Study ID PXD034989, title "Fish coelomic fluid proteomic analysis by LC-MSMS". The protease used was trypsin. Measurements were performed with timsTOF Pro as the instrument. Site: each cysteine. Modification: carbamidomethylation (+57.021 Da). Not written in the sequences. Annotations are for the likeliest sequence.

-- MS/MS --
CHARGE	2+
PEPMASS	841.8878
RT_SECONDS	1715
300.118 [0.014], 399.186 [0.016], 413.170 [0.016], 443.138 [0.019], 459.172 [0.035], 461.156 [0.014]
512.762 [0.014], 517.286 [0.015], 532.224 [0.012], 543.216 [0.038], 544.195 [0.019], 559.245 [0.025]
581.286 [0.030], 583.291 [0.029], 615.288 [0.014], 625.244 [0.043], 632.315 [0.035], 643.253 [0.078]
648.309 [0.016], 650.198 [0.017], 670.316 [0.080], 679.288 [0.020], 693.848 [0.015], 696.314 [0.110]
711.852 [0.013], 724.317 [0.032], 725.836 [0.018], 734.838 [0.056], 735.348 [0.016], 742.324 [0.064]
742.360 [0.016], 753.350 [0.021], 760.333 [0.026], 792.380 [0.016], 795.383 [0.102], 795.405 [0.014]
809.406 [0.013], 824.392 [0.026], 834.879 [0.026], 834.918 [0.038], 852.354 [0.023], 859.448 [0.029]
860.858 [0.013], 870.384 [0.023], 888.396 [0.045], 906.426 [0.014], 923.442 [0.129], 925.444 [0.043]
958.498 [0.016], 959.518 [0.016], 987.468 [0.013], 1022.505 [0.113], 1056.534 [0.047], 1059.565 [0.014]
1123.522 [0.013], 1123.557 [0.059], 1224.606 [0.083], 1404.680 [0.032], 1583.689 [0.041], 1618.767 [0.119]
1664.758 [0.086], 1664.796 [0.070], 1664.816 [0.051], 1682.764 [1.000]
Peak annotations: 459.17 [b(4)]; 517.29 [y(4)-CH4SO]; 581.29 [y(4)]; 632.32 [y(5)-CH4SO]; 643.25 [b(6)-H2O]; 670.32 [y(11) 2+]; 679.29 [y(5)-NH3]; 696.31 [y(5)]; 725.84 [y(12)-H2O 2+]; 734.84 [y(12) 2+]; 742.32 [b(7)-H2O]; 760.33 [b(7)]; 795.38 [y(6)]; 859.45 [y(7)-CH4SO]; 870.38 [b(8)-H2O]; 888.40 [b(8)]; 906.43 [y(7)-NH3]; 923.44 [y(7)]; 987.47 [b(9)]; 1022.51 [y(8)]; 1059.57 [y(9)-CH4SO]; 1123.56 [y(9)]; 1224.61 [y(10)]; 1404.68 [y(12)-CH4SO]; 1583.69 [y(13)]; 1682.76 [p]
Potential peptides:
- VDEDTTVQVDMM[+15.9949]KR (0.55)
- VDEDTTVQVDM[+15.9949]MKR (0.40)
Observed mass: 1681.761 Da